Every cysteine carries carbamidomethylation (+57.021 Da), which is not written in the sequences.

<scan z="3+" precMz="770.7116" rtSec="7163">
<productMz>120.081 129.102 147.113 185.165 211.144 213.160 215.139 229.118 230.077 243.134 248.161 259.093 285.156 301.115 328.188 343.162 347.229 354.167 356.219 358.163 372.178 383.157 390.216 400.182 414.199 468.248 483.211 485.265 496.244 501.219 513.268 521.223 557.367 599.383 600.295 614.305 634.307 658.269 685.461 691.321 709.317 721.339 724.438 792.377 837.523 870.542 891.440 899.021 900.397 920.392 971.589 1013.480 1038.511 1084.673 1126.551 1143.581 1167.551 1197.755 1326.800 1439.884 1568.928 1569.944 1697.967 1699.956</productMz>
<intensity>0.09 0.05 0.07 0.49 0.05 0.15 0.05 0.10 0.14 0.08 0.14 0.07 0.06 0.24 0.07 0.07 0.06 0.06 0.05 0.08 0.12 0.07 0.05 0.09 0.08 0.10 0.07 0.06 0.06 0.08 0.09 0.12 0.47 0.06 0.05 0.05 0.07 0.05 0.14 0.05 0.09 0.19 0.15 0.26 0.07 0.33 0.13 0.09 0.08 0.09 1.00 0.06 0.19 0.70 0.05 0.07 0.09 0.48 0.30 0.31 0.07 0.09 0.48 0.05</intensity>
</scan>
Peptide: QLLELM[+15.9949]EGNVEFVASLGSDDK - very likely
Molecular formula: C99H160N24O37S
Calculated monoisotopic mass: 2309.1097 Da
Matched intensity: 14%
Backbone bonds with an ion: 8 of 20
Assignments: 120.08 F immonium, 129.10 y1-H2O, 147.11 y1, 521.22 y5, 634.31 y6, 721.34 y7, 792.38 y8, 891.44 y9, 1038.51 y10, 1126.55 b10-NH3, 1143.58 b10, 1167.55 y11
Looks chimeric with: VLDNAVEELELITGQKPLVTK, charge 3, m/z 770.44; its peaks: 213.16 b2, 248.16 y2, 328.19 b3, 347.23 y3, 513.27 b5, 557.37 y5, 685.46 y6, 870.54 y8, 971.59 y9, 1084.67 y10, 1197.76 y11, 1326.80 y12, 1439.88 y13, 1568.93 y14, 1697.97 y15

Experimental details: In terms of species, the sample is from Staphylococcus aureus. Protein cleavage by trypsin. The data come from Orbitrap Fusion Lumos.